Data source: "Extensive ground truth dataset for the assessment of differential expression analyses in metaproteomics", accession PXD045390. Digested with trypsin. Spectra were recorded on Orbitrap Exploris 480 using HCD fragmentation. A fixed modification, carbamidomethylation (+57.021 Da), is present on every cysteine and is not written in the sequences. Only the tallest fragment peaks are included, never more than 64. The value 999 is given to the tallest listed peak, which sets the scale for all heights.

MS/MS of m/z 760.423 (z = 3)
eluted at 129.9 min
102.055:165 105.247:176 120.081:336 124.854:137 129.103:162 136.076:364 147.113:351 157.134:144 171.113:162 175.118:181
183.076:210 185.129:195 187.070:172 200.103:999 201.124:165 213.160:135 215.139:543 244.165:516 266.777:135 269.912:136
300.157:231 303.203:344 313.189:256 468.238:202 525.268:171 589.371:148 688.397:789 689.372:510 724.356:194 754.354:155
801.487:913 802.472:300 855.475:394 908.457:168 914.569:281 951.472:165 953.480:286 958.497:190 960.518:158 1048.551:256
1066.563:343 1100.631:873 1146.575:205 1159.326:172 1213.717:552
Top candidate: AQLGDPAAQTLIGEILSQGLGVK, 99%
Monoisotopic mass: 2278.2533 Da
Cleavages seen: 11 of 22
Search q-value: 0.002
Ion assignments: y1 +K = 147.113, y3 +GV = 303.203, y7 = 688.397, y8 +L = 801.487, y9 +I = 914.569, y11 +GE = 1100.631, y12 +I = 1213.717, b2 +AQ = 200.103, b3 +L = 313.189, b8 = 724.356, b10 +QT = 953.480, b11 +L = 1066.563, y1-H2O = 129.103, b2-NH3 = 183.076, b11-H2O = 1048.551, int LG = 171.113, int GE = 187.070, int LS = 201.124, int TL = 215.139, int IGE = 300.157, immonium E = 102.055